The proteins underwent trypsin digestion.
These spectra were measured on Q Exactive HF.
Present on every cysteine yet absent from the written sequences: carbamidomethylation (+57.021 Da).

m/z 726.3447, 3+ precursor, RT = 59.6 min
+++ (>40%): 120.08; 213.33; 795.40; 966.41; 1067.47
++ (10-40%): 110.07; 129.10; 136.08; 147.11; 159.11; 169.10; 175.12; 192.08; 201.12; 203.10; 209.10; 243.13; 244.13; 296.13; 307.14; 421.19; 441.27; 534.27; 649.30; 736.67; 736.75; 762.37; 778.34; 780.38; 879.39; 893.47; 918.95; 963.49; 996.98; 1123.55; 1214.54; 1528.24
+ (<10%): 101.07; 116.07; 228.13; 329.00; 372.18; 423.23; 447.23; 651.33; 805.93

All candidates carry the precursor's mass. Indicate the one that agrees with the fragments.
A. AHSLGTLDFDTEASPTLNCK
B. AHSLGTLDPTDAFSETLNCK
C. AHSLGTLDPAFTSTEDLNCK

Candidate C, AHSLGTLDPAFTSTEDLNCK.

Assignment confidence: 99%
Interpreted peaks: y1+ = 147.11 | y2+ = 307.14 | y3+ = 421.19 | y4+ = 534.27 | y5+ = 649.30 | y6+ = 778.34 | y7+ = 879.39 | y8+ = 966.41 | y9+ = 1067.47 | y10+ = 1214.54 | b2+ = 209.10 | b3+ = 296.13 | b8+ = 795.40 | b10+ = 963.49 | y1-H2O+ = 129.10 | internal PA = 169.10 | internal SL = 201.12 | internal LN = 228.13 | H immonium = 110.07 | F immonium = 120.08